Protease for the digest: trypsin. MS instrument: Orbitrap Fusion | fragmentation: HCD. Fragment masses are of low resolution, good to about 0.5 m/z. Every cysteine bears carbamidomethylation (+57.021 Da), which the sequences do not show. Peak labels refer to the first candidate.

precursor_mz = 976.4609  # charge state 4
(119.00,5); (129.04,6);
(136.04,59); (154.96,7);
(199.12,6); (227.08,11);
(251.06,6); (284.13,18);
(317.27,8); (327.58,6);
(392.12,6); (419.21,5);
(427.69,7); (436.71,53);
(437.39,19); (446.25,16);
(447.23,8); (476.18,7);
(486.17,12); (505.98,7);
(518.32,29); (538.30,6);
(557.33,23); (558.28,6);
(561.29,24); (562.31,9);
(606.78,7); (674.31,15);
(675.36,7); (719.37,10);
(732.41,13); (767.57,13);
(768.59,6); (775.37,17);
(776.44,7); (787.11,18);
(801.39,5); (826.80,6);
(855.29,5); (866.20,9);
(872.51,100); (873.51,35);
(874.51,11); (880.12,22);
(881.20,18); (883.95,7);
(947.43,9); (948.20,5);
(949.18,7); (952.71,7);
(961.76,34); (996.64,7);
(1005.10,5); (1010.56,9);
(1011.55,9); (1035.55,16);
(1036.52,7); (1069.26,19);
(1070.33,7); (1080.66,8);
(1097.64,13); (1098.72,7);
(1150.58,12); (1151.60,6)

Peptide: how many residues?
Number of residues: 34.

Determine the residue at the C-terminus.
Arginine, i.e. R.

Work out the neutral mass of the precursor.
3901.814 Da; that is (m/z − 1.00728) times 4.

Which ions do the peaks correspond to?
136.04 [Y immonium], 317.27 [y3], 436.71 [y8(2+)], 446.25 [y4], 486.17 [b4], 505.98 [b9(2+)], 518.32 [y9(2+)], 557.33 [b5], 558.28 [b5 M+1], 561.29 [y5], 562.31 [y5 M+1], 606.78 [b11(2+)], 674.31 [y6], 675.36 [y6 M+1], 732.41 [b19(3+)], 767.57 [b7], 768.59 [b7 M+1], 775.37 [y7], 776.44 [y7 M+1], 787.11 [b14(2+)], 872.51 [y8], 873.51 [y8 M+1], 880.12 [b15(2+)], 883.95 [y16(2+)], 961.76 [b16(2+)], 1005.10 [b17(2+)], 1010.56 [b9], 1035.55 [y9], 1036.52 [y9 M+1], 1069.26 [b18(2+)], 1097.64 [b10 or b19(2+)], 1150.58 [y10], 1151.60 [y10 M+1]

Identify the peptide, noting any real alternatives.
LRTDAPLNESDMKTWYSQGPEGYIDYPTLDEAAR, probability 0.99

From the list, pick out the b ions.
b4, b5, b7, b9, b11, b14, b15, b16, b17, b18 and b19.

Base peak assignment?
The peak at m/z 872.51 belongs to y8, i.e. the last 8 residues (PTLDEAAR), charge 1+.